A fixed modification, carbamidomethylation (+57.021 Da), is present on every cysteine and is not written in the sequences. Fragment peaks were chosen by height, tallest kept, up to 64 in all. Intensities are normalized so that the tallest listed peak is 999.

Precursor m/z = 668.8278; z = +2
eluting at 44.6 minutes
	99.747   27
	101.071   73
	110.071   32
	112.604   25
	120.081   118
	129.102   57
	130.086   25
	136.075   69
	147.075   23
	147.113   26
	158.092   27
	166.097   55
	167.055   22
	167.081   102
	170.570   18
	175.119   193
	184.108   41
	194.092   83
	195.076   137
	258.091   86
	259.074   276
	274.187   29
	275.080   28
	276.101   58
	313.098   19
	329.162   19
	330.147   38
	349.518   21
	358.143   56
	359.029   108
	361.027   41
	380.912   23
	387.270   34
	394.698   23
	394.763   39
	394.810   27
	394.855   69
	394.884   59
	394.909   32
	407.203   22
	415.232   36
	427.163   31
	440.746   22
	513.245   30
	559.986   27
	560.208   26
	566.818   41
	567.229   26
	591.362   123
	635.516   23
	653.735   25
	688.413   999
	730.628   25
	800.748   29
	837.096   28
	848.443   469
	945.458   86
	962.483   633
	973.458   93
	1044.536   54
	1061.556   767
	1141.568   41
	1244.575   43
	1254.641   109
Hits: {"QM(+15.99)VNCPGFLVR": 0.99}
Modified residues: oxidation on M2 | Molecular formula: C57H93N17O16S2 | Theoretical neutral mass: 1335.6428 Da | Mass error: -1.3 ppm | Intensity explained: 69% | Bond coverage: 8 of 10 | Protein's organism: Schistosoma mansoni | Precursor neutral mass: 1335.641 Da | Residues whose order the peaks leave open: Q1-M2, G7-F8
Labelled peaks:
	99.747   27 ?
	101.071   73 a1
	110.071   32 ?
	112.604   25 ?
	120.081   118 imm F
	129.102   57 ?
	130.086   25 ?
	136.075   69 ?
	147.075   23 ?
	147.113   26 ?
	158.092   27 y1-NH3
	166.097   55 ?
	167.055   22 ?
	167.081   102 ?
	170.570   18 ?
	175.119   193 y1
	184.108   41 ?
	194.092   83 ?
	195.076   137 ?
	258.091   86 b2-H2O
	259.074   276 b2-NH3
	274.187   29 y2
	275.080   28 int. NC
	276.101   58 b2
	313.098   19 ?
	329.162   19 ?
	330.147   38 ?
	349.518   21 ?
	358.143   56 b3-NH3
	359.029   108 ?
	361.027   41 ?
	380.912   23 ?
	387.270   34 y3
	394.698   23 ?
	394.763   39 ?
	394.810   27 ?
	394.855   69 ?
	394.884   59 ?
	394.909   32 ?
	407.203   22 ?
	415.232   36 int. PGFL
	427.163   31 ?
	440.746   22 ?
	513.245   30 ?
	559.986   27 ?
	560.208   26 ?
	566.818   41 ?
	567.229   26 ?
	591.362   123 y5
	635.516   23 ?
	653.735   25 ?
	688.413   999 y6
	730.628   25 ?
	800.748   29 ?
	837.096   28 ?
	848.443   469 y7
	945.458   86 y8-NH3
	962.483   633 y8
	973.458   93 ?
	1044.536   54 y9-NH3
	1061.556   767 y9
	1141.568   41 ?
	1244.575   43 ?
	1254.641   109 ?

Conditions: The sample material stems from Schistosoma mansoni. Reanalysis of shotgun proteomics data from dissected esophageal fragments of adult Schistosoma mansoni worms, aimed at characterising esophageal gland proteins (such as MEG proteins) as potential vaccine antigens. The original design compared esophageal fragments with the posterior male body as a reference proteome. Experimental condition: material: esophageal fragment of adult worm; time: adult, 45 days after mouse infection. The digesting enzyme was trypsin. Instrument | Q Exactive HF.